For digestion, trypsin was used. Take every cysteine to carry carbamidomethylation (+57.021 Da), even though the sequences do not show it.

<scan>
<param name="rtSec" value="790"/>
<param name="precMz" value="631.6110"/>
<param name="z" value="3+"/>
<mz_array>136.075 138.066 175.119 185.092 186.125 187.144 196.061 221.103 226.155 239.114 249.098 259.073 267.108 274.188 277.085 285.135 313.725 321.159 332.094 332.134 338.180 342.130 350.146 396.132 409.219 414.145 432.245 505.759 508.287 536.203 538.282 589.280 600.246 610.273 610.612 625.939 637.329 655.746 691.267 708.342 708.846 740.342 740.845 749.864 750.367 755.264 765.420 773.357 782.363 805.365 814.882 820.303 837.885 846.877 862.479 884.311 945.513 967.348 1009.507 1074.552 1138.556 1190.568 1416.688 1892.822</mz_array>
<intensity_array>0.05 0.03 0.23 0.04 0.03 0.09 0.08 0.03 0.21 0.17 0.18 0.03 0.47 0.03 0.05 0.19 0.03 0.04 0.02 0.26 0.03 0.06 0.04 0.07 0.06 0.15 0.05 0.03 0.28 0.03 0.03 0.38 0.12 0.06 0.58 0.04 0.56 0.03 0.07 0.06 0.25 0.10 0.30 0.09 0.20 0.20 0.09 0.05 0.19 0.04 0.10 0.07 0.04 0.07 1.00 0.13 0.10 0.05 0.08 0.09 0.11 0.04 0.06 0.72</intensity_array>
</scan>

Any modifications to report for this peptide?
Yes. Mods: oxidation on M3 and oxidation on M8.

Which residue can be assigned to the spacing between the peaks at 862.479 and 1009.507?
The distance between the peaks is 147.028, which fits the residue mass of methionine (M) with oxidation, 147.035.

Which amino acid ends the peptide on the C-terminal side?
That is arginine (R).

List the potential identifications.
HEM(ox)PEDEM(ox)PKEVAYR
Confidence in the match: 0.99

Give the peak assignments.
{"175.119": "y1 +R", "338.180": "y2 +Y", "409.219": "y3 +A", "508.287": "y4 +V", "637.329": "y5 +E", "765.420": "y6 +K", "862.479": "y7 +P", "1009.507": "y8 +M(ox)", "1138.556": "y9 +E", "740.342": "y12++ +PED", "267.108": "b2 +HE", "414.145": "b3 +M(ox)", "755.264": "b6 +PED", "884.311": "b7 +E", "321.159": "y2-NH3", "945.513": "y8-CH4SO", "1074.552": "y9-CH4SO", "708.342": "y12-CH4SO++", "249.098": "b2-H2O", "350.146": "b3-CH4SO", "396.132": "b3-H2O", "691.267": "b6-CH4SO", "967.348": "b8-CH4SO", "239.114": "a2", "610.273": "prec-CH4SO+++", "625.939": "prec-NH3+++", "1892.822": "prec", "226.155": "PK internal", "259.073": "EM(ox)-H2O internal", "277.085": "EM(ox) internal", "342.130": "PED internal", "136.075": "Y immonium"}

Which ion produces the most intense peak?
The ion y7 gives the peak at m/z 862.479; it corresponds to the last 7 residues (PKEVAYR), charge 1+.

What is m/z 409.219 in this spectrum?
Ion: y3. m/z: 409.219. Corresponds to the last 3 residues (AYR), charge 1+.

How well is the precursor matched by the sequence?
m/z calculated: 631.6100. Resulting error: +1.6 ppm.